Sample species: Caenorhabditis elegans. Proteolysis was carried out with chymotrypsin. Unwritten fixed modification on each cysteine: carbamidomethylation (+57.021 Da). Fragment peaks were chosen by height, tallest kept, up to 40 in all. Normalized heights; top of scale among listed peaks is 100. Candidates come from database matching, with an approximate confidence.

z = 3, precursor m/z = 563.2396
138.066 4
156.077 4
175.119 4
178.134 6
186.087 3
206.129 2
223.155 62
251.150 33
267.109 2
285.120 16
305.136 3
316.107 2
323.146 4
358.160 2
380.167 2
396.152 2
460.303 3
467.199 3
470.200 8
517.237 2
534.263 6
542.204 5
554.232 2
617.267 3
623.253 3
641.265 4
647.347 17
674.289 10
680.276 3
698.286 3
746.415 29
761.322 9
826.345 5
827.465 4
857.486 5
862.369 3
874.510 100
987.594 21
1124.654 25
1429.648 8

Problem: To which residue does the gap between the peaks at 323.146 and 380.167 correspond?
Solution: The difference is 57.021, which corresponds to glycine (G), residue mass 57.021.

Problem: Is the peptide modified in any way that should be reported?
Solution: No, none to report.

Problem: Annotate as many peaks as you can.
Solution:
186.09	b2
267.11	y2-H2O
285.12	y2
305.14	b3-H2O
323.15	b3
380.17	b4
396.15	y3-NH3
467.20	b5
470.20	y4
554.23	b6
617.27	y5
623.25	b7-H2O
641.27	b7
674.29	y6
680.28	b8-H2O
698.29	b8
761.32	y7
826.35	b9
862.37	y8

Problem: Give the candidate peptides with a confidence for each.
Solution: GQHGSSSGQTSGFGQHE
Posterior probability: 99%
Runners-up: none

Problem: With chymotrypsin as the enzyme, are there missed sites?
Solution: The missed-cleavage count is 1, with no cut after F13.